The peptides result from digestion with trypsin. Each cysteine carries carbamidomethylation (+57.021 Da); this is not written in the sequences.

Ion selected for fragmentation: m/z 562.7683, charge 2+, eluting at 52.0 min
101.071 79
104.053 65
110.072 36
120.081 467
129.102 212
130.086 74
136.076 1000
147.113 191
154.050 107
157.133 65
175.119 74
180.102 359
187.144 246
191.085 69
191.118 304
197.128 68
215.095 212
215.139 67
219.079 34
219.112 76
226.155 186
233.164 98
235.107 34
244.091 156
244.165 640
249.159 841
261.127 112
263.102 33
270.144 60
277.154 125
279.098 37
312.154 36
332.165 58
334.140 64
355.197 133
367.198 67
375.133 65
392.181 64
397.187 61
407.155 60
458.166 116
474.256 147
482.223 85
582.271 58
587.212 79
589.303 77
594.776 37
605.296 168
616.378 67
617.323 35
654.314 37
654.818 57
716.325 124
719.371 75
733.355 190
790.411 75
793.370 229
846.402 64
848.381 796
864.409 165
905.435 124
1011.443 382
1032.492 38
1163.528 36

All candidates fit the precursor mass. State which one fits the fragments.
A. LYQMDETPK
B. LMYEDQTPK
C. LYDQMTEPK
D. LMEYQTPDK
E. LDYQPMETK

C (LYDQMTEPK).

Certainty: very strong
Matched peaks: y1 at 147.113; y2 at 244.165; y4 at 474.256; y5 at 605.296; y6 at 733.355; y7 at 848.381; y8 at 1011.443; b2 at 277.154; b3 at 392.181; y1-H2O at 129.102; y1-NH3 at 130.086; y2-H2O at 226.155; y3-H2O at 355.197; y6-NH3 at 716.325; a2 at 249.159; internal DQ at 244.091; internal YD at 279.098; internal DQM at 375.133; internal YDQ at 407.155; imm. Q at 101.071; imm. M at 104.053; imm. Y at 136.076